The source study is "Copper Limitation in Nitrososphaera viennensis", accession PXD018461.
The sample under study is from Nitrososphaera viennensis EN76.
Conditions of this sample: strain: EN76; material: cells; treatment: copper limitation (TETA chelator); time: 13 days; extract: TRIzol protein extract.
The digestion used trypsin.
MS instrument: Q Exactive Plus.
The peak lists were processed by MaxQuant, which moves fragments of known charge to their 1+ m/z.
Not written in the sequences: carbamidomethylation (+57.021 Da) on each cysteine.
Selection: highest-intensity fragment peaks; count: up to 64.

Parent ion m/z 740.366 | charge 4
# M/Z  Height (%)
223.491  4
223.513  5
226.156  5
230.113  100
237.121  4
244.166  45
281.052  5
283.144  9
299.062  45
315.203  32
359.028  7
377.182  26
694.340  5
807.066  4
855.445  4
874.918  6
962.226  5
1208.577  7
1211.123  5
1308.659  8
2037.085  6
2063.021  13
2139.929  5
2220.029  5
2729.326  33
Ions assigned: [(244.166, "y2"), (315.203, "y3"), (694.340, "y6"), (1208.577, "y10"), (2063.021, "y17"), (807.066, "y21^3"), (2729.326, "y23"), (230.113, "b2"), (377.182, "b3"), (226.156, "y2-H2O")]
Sequence: TQFYGALDHRPVHEVEQEKTYDAPK
Confidence: 90%
Next best: nothing close
Molecular formula: C132H196N36O42 | Backbone bonds with an ion: 8 of 24 | Protein: DUF218 domain-containing protein (NVIE_013080, A0A060HJ41) | Organism: Nitrososphaera viennensis | Precursor neutral mass: 2957.435 Da